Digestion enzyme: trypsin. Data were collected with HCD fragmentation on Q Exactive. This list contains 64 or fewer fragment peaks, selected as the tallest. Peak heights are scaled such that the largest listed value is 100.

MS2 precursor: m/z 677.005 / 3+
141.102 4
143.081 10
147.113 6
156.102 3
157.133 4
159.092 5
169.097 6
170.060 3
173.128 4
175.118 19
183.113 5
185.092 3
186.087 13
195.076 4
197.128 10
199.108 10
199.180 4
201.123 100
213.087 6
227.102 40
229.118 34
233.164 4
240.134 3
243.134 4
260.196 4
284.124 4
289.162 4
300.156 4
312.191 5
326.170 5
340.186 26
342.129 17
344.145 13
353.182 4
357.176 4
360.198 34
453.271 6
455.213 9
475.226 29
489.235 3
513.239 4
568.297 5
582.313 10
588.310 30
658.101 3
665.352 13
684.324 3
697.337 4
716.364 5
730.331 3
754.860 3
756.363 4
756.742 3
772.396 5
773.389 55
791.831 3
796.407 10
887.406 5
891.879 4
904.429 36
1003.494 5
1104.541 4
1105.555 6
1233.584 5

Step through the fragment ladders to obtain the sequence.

With m/z 677.005 and charge 3+, the precursor has a neutral mass of 2027.993 Da.

From the C-terminus, the y series, with water plus one proton (19.018) as its origin:
y1 175.118: +156.100 = R
y2 289.162: +114.044 = N
y3 360.198: +71.036 = A
y4 475.226: +115.028 = D
y5 588.310: +113.084 = L/I
y6 716.364: +128.054 = Q
y7 773.389: +57.025 = G
y8 904.429: +131.040 = M
y9 1003.494: +99.065 = V
y10 1104.541: +101.047 = T
y11 1233.584: +129.043 = E
From the end of the y ladder to the whole peptide (MH+): 795.42 = a gap that this step does not resolve

With a proton (1.007) as the starting point, the b ladder from the N-terminus reads:
b2 229.118: +228.111 = tentatively D + L/I, or E + V, or M + P, order unknown
b3 344.145: +115.027 = D
b ion 796.407: +452.262 = a gap that this step does not resolve

Result: <228.111>D<452.262>ETVMGQLDANR, incomplete where a mass is shown. L = Leu or Ile.

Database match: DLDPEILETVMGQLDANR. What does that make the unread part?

Gap 228.111 -> DL (228.111)
Gap 452.262 -> PEIL (452.263)
The peptide's calculated mass is 2027.983 Da.

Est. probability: 99%
Assigned peaks:
175.118	y1
185.092	DP-CO internal
186.087	GQ internal
199.108	PE-CO internal
201.123	a2
213.087	DP internal
227.102	PE internal
229.118	b2
243.134	EI internal
289.162	y2
300.156	LDA internal
326.170	LDP internal
340.186	PEI internal
342.129	DPE internal
344.145	b3
357.176	QLD internal
360.198	y3
453.271	PEIL internal
455.213	LDPE internal
475.226	y4
582.313	PEILE internal
588.310	y5
716.364	y6
756.363	y7-NH3
773.389	y7
796.407	b7
887.406	y8-NH3
904.429	y8
1003.494	y9
1104.541	y10
1233.584	y11